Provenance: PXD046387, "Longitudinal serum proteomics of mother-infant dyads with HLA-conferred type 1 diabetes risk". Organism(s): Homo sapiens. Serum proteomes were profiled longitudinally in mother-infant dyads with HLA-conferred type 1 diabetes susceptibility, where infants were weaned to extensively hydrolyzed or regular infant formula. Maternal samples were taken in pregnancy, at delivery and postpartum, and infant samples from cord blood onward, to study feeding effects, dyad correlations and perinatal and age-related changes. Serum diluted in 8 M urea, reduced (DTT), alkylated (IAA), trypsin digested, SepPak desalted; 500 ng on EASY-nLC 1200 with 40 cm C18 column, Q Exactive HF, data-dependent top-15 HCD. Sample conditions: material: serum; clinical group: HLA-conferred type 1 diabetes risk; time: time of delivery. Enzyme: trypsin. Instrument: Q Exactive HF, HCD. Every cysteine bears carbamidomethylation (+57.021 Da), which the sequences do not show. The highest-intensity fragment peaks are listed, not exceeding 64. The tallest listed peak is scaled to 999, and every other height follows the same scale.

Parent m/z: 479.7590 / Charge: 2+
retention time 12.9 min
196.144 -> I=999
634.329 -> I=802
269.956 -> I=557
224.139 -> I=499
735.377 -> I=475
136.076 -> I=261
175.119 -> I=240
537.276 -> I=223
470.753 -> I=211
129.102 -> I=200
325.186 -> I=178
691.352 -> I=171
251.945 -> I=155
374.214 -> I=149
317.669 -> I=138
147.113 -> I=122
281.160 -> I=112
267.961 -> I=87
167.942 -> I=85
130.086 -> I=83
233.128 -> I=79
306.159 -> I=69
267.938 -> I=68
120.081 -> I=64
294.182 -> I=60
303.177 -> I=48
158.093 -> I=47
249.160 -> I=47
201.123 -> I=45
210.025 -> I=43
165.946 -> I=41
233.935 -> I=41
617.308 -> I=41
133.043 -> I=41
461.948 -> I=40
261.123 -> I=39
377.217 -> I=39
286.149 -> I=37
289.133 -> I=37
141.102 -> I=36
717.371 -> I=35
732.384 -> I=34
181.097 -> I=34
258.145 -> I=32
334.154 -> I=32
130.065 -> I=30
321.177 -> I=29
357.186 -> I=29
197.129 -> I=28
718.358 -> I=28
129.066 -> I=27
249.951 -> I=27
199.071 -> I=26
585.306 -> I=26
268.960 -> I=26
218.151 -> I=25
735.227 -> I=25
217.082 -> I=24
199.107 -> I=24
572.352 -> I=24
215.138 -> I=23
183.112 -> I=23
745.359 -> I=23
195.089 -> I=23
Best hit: no reliable match